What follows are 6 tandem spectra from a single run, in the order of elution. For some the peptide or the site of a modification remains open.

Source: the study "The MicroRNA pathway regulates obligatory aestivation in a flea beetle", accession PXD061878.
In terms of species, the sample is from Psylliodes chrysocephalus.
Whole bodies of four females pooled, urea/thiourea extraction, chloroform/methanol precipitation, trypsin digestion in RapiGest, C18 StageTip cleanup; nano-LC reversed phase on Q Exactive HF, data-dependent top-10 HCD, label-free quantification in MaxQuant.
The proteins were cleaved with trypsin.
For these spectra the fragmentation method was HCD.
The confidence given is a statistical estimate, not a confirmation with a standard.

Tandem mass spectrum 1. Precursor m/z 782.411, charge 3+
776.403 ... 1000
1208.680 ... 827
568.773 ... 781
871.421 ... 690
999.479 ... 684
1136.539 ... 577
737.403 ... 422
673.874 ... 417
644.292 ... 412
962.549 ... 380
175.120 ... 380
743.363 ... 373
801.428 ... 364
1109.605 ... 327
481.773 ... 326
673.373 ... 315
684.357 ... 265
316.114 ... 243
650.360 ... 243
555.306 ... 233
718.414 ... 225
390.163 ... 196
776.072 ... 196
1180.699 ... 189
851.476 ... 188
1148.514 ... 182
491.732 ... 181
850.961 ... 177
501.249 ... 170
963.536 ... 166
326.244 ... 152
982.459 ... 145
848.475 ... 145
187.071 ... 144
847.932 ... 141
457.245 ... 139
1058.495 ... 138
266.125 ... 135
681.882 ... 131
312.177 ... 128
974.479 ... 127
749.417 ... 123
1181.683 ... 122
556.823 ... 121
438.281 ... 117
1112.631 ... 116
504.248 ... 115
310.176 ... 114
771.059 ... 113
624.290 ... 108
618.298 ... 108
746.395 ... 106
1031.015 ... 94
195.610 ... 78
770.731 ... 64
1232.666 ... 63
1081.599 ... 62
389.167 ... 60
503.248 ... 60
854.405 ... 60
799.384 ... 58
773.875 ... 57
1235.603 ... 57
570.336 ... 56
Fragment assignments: 175.120 = y1 +R | 312.177 = y2 +H | 644.292 = y5 +SMN | 743.363 = y6 +V | 871.421 = y7 +Q | 999.479 = y8 +Q | 1136.539 = y9 +H | 568.773 = y9(2+) | 1235.603 = y10 +V | 618.298 = y10(2+) | 847.932 = y14(2+) | 438.281 = b4 | 650.360 = b6 +PD | 749.417 = b7 +V | 962.549 = b9 +VN | 481.773 = b9(2+) | 1109.605 = b10 +F | 555.306 = b10(2+) | 1208.680 = b11 +V | 673.373 = b12(2+) +H | 737.403 = b13(2+) +Q | 801.428 = b14(2+) +Q | 850.961 = b15(2+) +V | 854.405 = y7-17 | 982.459 = y8-17 | 491.732 = y8-17(2+) | 776.072 = precursor-18(3+) | 776.403 = precursor-17(3+) | 266.125 = internal HQ | 673.874 = b12(2+) M+1
Assignment: APIRPDVVNFVHQQVSMNHR with an M+1 precursor, probability 0.99

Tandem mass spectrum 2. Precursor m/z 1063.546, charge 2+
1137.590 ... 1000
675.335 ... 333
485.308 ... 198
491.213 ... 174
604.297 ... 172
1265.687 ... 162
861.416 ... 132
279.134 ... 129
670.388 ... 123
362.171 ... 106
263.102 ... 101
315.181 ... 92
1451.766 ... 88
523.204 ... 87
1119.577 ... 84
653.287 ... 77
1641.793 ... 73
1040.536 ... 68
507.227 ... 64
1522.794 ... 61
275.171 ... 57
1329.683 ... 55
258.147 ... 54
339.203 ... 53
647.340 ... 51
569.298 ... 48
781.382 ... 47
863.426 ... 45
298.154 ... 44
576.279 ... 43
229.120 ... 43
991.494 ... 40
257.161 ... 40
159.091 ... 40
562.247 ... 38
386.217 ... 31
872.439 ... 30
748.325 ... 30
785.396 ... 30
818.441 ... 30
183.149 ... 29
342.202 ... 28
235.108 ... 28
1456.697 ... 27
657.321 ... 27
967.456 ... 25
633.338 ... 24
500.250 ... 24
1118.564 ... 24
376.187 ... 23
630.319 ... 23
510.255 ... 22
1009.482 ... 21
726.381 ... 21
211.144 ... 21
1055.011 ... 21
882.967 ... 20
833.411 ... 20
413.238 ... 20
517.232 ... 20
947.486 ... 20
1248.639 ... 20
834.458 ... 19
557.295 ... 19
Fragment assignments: 275.171 = y2 +QK | 485.308 = y4 +PI | 670.388 = y7 +GGA | 872.439 = y9 +SD | 1040.536 = y11 +PA | 1137.590 = y12 +P | 569.298 = y12(2+) | 1265.687 = y13 +K | 1451.766 = y14 +W | 726.381 = y14(2+) | 1522.794 = y15 +A | 818.441 = y16(2+) +L | 882.967 = y17(2+) +E | 263.102 = b2 +DF | 362.171 = b3 +V | 491.213 = b4 +E | 604.297 = b5 +L | 675.335 = b6 +A | 861.416 = b7 +W | 1456.697 = b13 | 1641.793 = b16 +GGA | 257.161 = y2-18 | 258.147 = y2-17 | 1119.577 = y12-18 | 657.321 = b6-18 | 235.108 = a2 | 647.340 = a6 | 183.149 = internal PI-28 | 211.144 = internal PI | 229.120 = internal VE | 315.181 = internal WK | 339.203 = internal PIQ | 342.202 = internal VEL | 376.187 = internal FVE | 386.217 = internal AWK | 413.238 = internal VELA | 500.250 = internal ELAW | 159.091 = W immonium
Assignment: DFVELAWKPPASDGGAPIQK, probability 0.75

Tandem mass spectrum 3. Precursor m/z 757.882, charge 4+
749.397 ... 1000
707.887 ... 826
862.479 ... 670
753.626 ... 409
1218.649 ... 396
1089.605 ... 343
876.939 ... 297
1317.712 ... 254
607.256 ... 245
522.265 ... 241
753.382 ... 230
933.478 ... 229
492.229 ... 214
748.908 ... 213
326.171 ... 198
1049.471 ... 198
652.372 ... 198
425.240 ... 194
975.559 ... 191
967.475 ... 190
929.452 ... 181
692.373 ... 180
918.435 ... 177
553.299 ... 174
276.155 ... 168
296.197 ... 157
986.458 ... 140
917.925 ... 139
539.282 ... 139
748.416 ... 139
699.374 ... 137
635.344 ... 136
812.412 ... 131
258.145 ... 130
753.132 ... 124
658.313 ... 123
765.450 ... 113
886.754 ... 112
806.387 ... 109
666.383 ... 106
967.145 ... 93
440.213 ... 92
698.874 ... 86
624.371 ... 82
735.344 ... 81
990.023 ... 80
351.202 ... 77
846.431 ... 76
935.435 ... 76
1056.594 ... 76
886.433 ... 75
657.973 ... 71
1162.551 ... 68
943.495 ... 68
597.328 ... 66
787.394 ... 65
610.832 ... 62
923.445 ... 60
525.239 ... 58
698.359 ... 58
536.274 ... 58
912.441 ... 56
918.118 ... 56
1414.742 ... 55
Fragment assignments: 276.155 = y2 +EK | 492.229 = y4 +SE | 607.256 = y5 +N[+0.9840] | 735.344 = y6 +K | 806.387 = y7 +A | 935.435 = y8 +E | 1049.471 = y9 +N | 525.239 = y9(2+) | 1162.551 = y10 +L | 917.925 = y16(2+) | 986.458 = y17(2+) +H | 657.973 = y17(3+) | 886.433 = y23(3+) | 929.452 = y24(3+) +E | 967.145 = y25(3+) +L | 943.495 = b8 | 1056.594 = b9 +L | 597.328 = b10(2+) +H | 698.359 = b12(2+) +SD | 812.412 = b14(2+) +LD | 876.939 = b15(2+) +E | 933.478 = b16(2+) +L | 990.023 = b17(2+) +L | 918.118 = b24(3+) | 258.145 = y2-18 | 753.132 = precursor-18(4+) | 753.382 = precursor-17(4+) | 658.313 = y17(3+) M+1 | 753.626 = precursor-17(4+) M+1 | 918.435 = y16(2+) M+1 | 967.475 = y25(3+) M+1
Assignment: KLETELQTLHSDLDELLNEAKN[+0.9840]SEEK with an M+1 precursor, probability 0.90

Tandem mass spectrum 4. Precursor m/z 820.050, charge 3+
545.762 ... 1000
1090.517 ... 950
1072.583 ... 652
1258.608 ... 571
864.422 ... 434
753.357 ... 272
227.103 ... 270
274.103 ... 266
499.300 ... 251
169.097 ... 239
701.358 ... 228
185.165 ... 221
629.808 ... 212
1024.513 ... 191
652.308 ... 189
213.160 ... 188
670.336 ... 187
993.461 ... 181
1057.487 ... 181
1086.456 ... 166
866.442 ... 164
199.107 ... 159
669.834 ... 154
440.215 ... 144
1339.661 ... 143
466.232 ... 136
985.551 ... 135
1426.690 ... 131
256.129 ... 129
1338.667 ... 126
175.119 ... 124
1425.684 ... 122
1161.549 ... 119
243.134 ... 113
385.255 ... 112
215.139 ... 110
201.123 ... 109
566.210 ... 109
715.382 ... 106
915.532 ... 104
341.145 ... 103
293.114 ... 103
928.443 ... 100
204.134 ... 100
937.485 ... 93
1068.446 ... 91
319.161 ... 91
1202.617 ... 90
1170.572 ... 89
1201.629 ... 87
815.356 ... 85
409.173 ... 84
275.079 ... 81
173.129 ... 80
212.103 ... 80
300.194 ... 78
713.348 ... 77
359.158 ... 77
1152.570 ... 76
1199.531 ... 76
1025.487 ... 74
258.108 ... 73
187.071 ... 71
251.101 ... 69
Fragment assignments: 175.119 = y1 +R | 385.255 = y3 +PL | 499.300 = y4 +N | 701.358 = y6 +SD | 864.422 = y7 +Y | 993.461 = y8 +E | 1090.517 = y9 +P | 545.762 = y9(2+) | 1161.549 = y10 +A | 1258.608 = y11 +P | 629.808 = y11(2+) | 215.139 = b2 +IT | 1086.456 = b10 | 1199.531 = b11 +L | 1068.446 = b10-18 | 169.097 = internal PA | 199.107 = internal PE-28 | 212.103 = internal NP | 227.103 = internal PE | 251.101 = internal YS | 275.079 = internal C[+57.0215]GG | 293.114 = internal EY | 440.215 = internal DNPL
Assignment: ITSFESFC[+57.0215]GGLPAPEYSDNPLR with an M+1 precursor, probability 0.99

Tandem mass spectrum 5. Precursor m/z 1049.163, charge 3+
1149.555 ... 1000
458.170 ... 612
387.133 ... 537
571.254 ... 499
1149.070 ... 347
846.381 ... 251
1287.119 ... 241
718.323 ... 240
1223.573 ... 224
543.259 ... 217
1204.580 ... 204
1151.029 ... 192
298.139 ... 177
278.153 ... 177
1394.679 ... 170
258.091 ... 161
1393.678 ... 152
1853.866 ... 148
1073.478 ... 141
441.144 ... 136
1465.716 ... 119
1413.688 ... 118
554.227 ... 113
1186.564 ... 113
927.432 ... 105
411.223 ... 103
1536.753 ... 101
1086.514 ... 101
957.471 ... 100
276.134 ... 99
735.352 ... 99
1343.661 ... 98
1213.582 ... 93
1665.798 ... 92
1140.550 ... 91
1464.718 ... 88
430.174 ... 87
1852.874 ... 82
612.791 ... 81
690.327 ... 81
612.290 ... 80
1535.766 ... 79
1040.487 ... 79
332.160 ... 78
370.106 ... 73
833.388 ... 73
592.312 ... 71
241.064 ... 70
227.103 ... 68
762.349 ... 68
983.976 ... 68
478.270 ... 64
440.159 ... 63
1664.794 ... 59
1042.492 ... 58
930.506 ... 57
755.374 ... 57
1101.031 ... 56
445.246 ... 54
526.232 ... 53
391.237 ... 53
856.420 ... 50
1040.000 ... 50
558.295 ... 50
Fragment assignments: 278.153 = y2 +MK | 391.237 = y3 +I | 478.270 = y4 +S | 592.312 = y5 +N | 755.374 = y6 +Y | 856.420 = y7 +T | 957.471 = y8 +T | 1086.514 = y9 +E | 1223.573 = y10 +H | 612.290 = y10(2+) | 1393.678 = y12 +GI | 1464.718 = y13 +A | 1664.794 = y15 +EA | 258.091 = b2 +C[+57.0215]P | 387.133 = b3 +E | 458.170 = b4 +A | 571.254 = b5 +L | 718.323 = b6 +F | 846.381 = b7 +Q | 440.159 = b4-18 | 430.174 = a4 | 543.259 = a5 | 690.327 = a6 | 1042.492 = precursor-17(3+) | 227.103 = internal PE | 276.134 = internal FQ | 298.139 = internal PEA | 332.160 = internal PSF | 411.223 = internal PEAL | 445.246 = internal PSFL | 558.295 = internal PEALF | 612.791 = y10(2+) M+1 | 1394.679 = y12 M+1 | 1465.716 = y13 M+1 | 1665.798 = y15 M+1
Assignment: C[+57.0215]PEALFQPSFLGMEAAGIHETTYNSIMK with an M+3 precursor, probability 0.95

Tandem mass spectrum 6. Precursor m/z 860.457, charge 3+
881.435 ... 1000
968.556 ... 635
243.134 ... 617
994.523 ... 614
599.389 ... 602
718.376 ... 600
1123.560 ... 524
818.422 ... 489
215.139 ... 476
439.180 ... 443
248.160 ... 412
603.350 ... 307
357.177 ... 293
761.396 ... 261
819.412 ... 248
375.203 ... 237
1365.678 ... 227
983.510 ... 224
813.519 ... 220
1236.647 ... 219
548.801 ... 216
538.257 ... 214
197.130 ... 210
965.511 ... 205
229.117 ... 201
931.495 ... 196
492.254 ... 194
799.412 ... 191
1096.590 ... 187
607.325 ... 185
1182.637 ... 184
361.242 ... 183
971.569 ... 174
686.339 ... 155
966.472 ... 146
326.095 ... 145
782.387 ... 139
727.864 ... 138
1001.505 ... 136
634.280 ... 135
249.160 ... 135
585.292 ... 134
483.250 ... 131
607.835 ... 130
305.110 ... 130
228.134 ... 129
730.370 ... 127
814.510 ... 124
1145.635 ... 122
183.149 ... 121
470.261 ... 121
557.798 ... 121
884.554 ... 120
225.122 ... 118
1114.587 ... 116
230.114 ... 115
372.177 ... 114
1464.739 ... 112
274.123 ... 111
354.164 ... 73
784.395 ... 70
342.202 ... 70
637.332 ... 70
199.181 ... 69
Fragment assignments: 248.160 = y2 +TK | 361.242 = y3 +I | 603.350 = y5 +NQ | 718.376 = y6 +D | 881.435 = y7 +Y | 994.523 = y8 +L | 1123.560 = y9 +E | 1236.647 = y10 +L | 1365.678 = y11 +E | 1464.739 = y12 +V | 243.134 = b2 +IE | 357.177 = b3 +N | 470.261 = b4 +L | 585.292 = b5 +D | 686.339 = b6 +T | 799.412 = b7 +L | 1001.505 = b9 +TT | 1114.587 = b10 +L | 225.122 = b2-18 | 782.387 = b7-17 | 983.510 = b9-18 | 1096.590 = b10-18 | 215.139 = a2 | 228.134 = internal NL | 229.117 = internal LD | 342.202 = internal LVE | 354.164 = internal ELE-18 | 372.177 = internal ELE
Assignment: IENLDTLTTLVELELYDNQITK with an M+1 precursor, probability 0.99